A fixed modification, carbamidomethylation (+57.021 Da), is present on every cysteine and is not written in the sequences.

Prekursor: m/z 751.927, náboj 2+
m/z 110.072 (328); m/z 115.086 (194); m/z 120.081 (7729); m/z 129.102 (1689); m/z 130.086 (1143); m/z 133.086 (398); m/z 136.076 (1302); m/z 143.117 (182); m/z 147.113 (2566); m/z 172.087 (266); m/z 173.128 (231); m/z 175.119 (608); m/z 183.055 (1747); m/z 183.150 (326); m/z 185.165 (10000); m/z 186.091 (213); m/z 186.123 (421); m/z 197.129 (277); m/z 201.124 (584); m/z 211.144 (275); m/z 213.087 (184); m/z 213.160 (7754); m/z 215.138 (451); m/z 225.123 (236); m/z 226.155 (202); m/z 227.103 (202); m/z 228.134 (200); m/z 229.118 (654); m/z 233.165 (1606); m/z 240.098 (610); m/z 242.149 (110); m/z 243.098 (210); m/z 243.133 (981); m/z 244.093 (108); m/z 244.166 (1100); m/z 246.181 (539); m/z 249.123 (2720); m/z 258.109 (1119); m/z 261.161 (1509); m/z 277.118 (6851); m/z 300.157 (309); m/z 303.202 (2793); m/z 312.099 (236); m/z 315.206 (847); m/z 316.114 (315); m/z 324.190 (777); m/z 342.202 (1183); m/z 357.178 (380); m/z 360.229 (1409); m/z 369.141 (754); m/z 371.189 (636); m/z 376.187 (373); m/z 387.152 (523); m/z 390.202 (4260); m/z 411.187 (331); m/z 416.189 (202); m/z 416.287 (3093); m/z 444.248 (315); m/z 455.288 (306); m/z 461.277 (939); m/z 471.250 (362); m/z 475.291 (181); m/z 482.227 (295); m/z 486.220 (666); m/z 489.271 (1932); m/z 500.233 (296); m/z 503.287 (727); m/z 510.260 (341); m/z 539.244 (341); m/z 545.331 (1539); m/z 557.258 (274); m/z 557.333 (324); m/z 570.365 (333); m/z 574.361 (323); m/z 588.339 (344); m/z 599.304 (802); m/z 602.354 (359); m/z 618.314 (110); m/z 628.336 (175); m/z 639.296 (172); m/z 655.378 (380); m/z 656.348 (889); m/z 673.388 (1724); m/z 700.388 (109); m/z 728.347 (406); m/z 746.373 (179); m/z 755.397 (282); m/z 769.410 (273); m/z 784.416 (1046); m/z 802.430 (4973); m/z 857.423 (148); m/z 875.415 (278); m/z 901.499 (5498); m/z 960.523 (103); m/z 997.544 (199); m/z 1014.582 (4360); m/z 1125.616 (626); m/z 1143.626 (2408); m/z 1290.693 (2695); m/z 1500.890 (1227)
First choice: VLFELVEQELGVK (confident)
Modified residues: none | Elemental formula: C70H115N15O21 | Monoisotopic mass: 1501.8392 Da | Bond coverage: 11 of 12 | Order taken from the database: V1-L2
Peak annotations: Imm-F (120.081); y1-H2O (129.102); y1-NH3 (130.086); y1 (147.113); a2 (185.165); internal VE-CO (201.124); b2 (213.160); internal EL-CO (215.138); internal EL-H2O (225.123); internal VE (229.118); internal LF-CO (233.165); internal EQ-H2O (240.098); internal EL (243.133); y2 (246.181); internal FE-CO (249.123); internal EQ (258.109); internal LF (261.161); internal FE (277.118); internal ELG (300.157); y3 (303.202); internal ELV-H2O (324.190); internal ELV (342.202); internal VEQ (357.178); b3 (360.229); internal EQE-H2O (369.141); internal EQE (387.152); internal LFE (390.202); y4 (416.287); a4 (461.277); internal VEQE (486.220); b4 (489.271); internal EQEL (500.233); internal LFEL (503.287); y5 (545.331); a5 (574.361); b5 (602.354); y6-H2O (655.378); y6 (673.388); y7-H2O (784.416); y7 (802.430); y8 (901.499); y9 (1014.582); y10-H2O (1125.616); y10 (1143.626); y11 (1290.693)

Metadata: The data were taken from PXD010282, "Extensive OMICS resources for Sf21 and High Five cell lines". Species in the dataset: Spodoptera frugiperda and Trichoplusia ni. Protein cleavage by trypsin. Fragments with a clear isotope pattern were recalculated as singly charged ions.